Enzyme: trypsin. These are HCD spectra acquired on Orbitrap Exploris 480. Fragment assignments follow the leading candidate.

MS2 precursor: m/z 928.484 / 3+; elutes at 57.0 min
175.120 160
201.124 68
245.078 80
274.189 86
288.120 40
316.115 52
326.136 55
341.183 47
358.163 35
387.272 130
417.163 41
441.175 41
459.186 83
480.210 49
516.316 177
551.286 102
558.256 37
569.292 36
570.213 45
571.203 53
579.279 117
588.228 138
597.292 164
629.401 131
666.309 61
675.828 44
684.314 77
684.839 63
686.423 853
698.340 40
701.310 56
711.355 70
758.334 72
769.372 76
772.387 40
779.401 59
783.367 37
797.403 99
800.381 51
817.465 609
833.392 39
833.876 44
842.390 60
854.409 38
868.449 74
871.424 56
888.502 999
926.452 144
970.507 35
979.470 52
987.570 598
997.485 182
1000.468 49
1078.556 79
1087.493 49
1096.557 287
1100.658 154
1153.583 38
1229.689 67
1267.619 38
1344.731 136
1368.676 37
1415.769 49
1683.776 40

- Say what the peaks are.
  y1	175.120
a2	201.124
int DE	245.078
y2	274.189
int TAD	288.120
int ADE	316.115
b3-H2O	326.136
int GPVS	341.183
int DEL	358.163
y3	387.272
int TADE	417.163
b5-H2O	480.210
y4	516.316
a6	569.292
b6-H2O	579.279
b6	597.292
y5	629.401
b7-H2O	666.309
y6	686.423
b8-H2O	779.401
b8	797.403
y7	817.465
y8	888.502
b9	926.452
b10-H2O	979.470
y9	987.570
b10	997.485
b11-H2O	1078.556
b11	1096.557
y10	1100.658
b12	1153.583
y11	1229.689
b13	1267.619
y12	1344.731
b14	1368.676
y13	1415.769
b17	1683.776

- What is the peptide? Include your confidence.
  EVDGPVSLEAVGNTADELVAMGLELVR [99%]

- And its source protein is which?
  Transaldolase, putative (DVU_1658, Q72BH8, Nitratidesulfovibrio vulgaris), residues 49 to 75.

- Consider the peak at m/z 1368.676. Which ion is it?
  The ion b14 accounts for m/z 1368.676: the first 14 residues (EVDGPVSLEAVGNT), charge 1+.

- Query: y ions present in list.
  y1, y2, y3, y4, y5, y6, y7, y8, y9, y10, y11, y12 and y13.